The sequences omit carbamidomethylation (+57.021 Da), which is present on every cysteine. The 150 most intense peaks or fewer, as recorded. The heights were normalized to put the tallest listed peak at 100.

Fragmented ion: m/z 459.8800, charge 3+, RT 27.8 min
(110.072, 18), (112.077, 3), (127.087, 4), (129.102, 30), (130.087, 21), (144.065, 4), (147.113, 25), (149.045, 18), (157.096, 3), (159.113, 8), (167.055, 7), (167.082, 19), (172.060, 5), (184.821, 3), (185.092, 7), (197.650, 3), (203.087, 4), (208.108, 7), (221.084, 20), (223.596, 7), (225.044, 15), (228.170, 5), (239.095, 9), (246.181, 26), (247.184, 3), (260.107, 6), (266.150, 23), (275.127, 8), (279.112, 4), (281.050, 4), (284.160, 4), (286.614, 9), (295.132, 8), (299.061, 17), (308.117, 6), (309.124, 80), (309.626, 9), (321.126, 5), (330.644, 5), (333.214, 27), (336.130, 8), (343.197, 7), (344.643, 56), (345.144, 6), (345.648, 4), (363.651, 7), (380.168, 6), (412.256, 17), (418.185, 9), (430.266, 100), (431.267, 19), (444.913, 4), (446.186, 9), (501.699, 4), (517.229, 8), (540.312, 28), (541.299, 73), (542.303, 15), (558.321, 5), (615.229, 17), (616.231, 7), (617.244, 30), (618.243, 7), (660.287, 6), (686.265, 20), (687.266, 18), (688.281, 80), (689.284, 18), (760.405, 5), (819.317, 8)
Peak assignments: 147.113 y1 | 246.181 y2 | 333.214 y3 | 430.266 y4 | 558.321 y5 | 760.405 y7 | 129.102 y1-H2O | 130.087 y1-NH3 | 228.170 y2-H2O | 412.256 y4-H2O | 540.312 y5-H2O | 541.299 y5-NH3 | 266.150 internal-PSV-H2O | 284.160 internal-PSV | 380.168 internal-HGNA | 110.072 Imm-H | 247.184 y2 isotope | 431.267 y4 isotope | 542.303 y5-NH3 isotope
Likeliest peptide: (carb)-EHHGNAMQPSVK
Estimated confidence: good
Formula: C56H88N20O19S | Theoretical neutral mass: 1376.6255 Da | Error: -5.3 ppm | Intensity explained: 41% | Cleavages seen: 6 of 11 | From protein: Phytanoyl-CoA hydroxylase-interacting protein-like (PHYHIPL, Q96FC7) | Position in protein: 200-211 | Protein's organism: Homo sapiens | Order not fixed by the main ion series: E1-N5, A6-M7

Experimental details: Biological source: Homo sapiens. Digestion was done with trypsin. Ions fragmented via HCD.